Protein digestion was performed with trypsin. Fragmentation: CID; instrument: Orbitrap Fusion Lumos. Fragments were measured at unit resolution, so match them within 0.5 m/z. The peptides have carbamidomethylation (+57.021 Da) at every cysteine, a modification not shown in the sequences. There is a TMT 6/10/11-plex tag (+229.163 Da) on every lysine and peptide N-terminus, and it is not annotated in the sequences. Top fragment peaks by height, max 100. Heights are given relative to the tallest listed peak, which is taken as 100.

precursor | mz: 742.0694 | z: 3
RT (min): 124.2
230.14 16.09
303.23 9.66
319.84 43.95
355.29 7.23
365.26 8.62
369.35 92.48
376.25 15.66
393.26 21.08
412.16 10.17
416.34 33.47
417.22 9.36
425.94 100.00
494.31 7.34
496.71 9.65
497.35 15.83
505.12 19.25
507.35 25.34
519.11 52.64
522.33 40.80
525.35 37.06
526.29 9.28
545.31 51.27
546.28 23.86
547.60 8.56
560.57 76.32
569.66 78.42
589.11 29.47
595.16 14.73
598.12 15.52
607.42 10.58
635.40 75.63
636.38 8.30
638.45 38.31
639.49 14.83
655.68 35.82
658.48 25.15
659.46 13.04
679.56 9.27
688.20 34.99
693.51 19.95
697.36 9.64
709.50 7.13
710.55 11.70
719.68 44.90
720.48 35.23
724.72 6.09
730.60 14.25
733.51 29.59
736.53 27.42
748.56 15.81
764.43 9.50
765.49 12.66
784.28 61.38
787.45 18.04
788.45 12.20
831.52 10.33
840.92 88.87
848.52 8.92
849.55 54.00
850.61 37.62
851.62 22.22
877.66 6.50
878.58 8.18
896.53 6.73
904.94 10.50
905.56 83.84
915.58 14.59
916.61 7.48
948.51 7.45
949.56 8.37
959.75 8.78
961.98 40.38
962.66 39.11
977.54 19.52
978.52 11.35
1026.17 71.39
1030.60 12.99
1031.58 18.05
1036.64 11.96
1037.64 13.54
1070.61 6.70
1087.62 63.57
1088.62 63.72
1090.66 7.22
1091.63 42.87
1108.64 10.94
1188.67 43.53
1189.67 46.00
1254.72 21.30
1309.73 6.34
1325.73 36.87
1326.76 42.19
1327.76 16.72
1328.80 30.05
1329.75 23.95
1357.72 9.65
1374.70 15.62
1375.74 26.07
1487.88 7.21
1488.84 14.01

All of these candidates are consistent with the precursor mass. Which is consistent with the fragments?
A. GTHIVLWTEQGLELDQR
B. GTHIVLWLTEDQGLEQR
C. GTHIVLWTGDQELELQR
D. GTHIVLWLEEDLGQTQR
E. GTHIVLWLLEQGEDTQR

The answer is C. Matched b and y ions stand at 17 for A, 20 for B, 30 for C, 17 for D and 17 for E.

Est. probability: 0.99
Peak assignments: 425.94 -> b6²⁺ | 369.35 -> b5²⁺ | 840.92 -> b13²⁺ | 569.66 -> b8²⁺ | 560.57 -> b8-H2O²⁺ | 1087.62 -> y9 | 784.28 -> b12²⁺ | 519.11 -> b7²⁺ | 545.31 -> y4 | 719.68 -> b11²⁺ | 319.84 -> b4²⁺ | 1188.67 -> y10 | 961.98 -> b15²⁺ | 638.45 -> b4 | 525.35 -> b3 | 655.68 -> b10²⁺ | 688.20 -> y11²⁺ | 416.34 -> y3 | 589.11 -> b9-H2O²⁺ | 658.48 -> y5 | 546.28 -> y4 isotope | 787.45 -> y6 | 497.35 -> a3 | 1374.70 -> y11 | 598.12 -> b9²⁺ | 639.49 -> b4 isotope | 595.16 -> y10²⁺ | 915.58 -> y7 | 659.46 -> y5 isotope | 1030.60 -> y8 | 1036.64 -> b7 | 710.55 -> b11-H2O²⁺ | 904.94 -> b14²⁺ | 831.52 -> b13-H2O²⁺ | 303.23 -> y2 | 1357.72 -> y11-NH3 | 417.22 -> y3 isotope | 526.29 -> b3 isotope | 916.61 -> y7 isotope | 1487.88 -> y12 | 709.50 -> a5 | 1070.61 -> y9-NH3 | 1309.73 -> b10